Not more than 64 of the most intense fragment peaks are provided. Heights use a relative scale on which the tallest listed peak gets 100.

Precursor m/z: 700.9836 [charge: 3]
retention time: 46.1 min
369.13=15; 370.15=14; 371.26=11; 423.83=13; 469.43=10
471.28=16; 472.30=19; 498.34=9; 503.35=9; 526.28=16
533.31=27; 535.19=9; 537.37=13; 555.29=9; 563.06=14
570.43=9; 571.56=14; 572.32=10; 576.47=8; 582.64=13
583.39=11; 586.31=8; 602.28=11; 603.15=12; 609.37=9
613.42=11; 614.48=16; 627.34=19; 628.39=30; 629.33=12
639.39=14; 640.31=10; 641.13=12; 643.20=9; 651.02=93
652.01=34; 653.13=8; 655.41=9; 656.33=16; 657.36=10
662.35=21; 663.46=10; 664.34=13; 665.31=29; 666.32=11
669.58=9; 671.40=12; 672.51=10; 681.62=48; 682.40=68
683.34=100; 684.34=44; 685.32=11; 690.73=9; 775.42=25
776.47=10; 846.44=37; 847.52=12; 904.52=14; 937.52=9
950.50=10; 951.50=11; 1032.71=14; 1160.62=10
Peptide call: HRQDWVDSGC(pam)PEESKEK
Confidence: 35%
Next best: anything else (65%)
Measured neutral mass: 2099.929 Da
Annotation:
b7++	469.43
b4	537.37
y5-H2O	602.28
b10++	628.39
y7	846.44
y7 isotope	847.52
y15++ or b15-H2O++	904.52
b7	937.52

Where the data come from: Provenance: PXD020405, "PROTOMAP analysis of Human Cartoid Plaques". The biological material was derived from Homo sapiens. The study compares the proteome of ruptured (ulcerated) regions of human carotid atherosclerotic plaques with stable plaque tissue from the same specimens, using the PROTOMAP approach. Sample conditions: material: carotid atherosclerotic plaque tissue; clinical group: carotid atherosclerosis; method: SDS-PAGE in-gel tryptic digest, label-free LC-MS/MS; fraction: gel band 7. Proteins were proteolysed with trypsin. Fragmentation method: CID. Fragment tolerance: 0.5 m/z.